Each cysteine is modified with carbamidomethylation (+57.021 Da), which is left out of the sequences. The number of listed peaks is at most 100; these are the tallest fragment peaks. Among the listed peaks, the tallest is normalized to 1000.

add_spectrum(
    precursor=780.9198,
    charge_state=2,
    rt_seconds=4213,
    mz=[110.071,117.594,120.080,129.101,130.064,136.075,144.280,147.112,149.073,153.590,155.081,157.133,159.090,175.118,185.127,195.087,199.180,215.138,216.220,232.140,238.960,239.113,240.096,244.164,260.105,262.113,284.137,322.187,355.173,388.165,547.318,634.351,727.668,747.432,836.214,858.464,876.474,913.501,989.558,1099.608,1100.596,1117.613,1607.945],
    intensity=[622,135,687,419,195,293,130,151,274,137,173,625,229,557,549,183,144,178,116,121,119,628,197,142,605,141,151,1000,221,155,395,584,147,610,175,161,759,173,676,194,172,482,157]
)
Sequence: AIMQQLELSGTLTR
Match confidence: near certain
Mods: none; Elemental formula: C66H117N19O22S; Intensity explained: 48%; Bonds covered: 8 of 13; Neutral mass: 1559.825 Da; Stretches of unproven order: A1-I2, M3-Q4, G10-T13
Identified fragments: a2 at 157.133 | y1 at 175.118 | b2 at 185.127 | int(TL) at 215.138 | int(MQ) at 260.105 | int(MQQ) at 388.165 | y5 at 547.318 | y6 at 634.351 | y7 at 747.432 | y8-H2O at 858.464 | y8 at 876.474 | y9 at 989.558 | y10-H2O at 1099.608 | y10-NH3 at 1100.596 | y10 at 1117.613

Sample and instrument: The sample was prepared from Nitrospira moscoviensis. Sample conditions: run type: fraction series; strain: M-1; genome: NZ_CP011801.1; material: cells; medium: NOB mineral salts medium with nitrite; setting: membrane bioreactor, steady state; extract: soluble protein fraction, high pH reversed-phase fractionated; fraction: high pH fraction 6. The proteins underwent trypsin digestion. Measured on Q Exactive.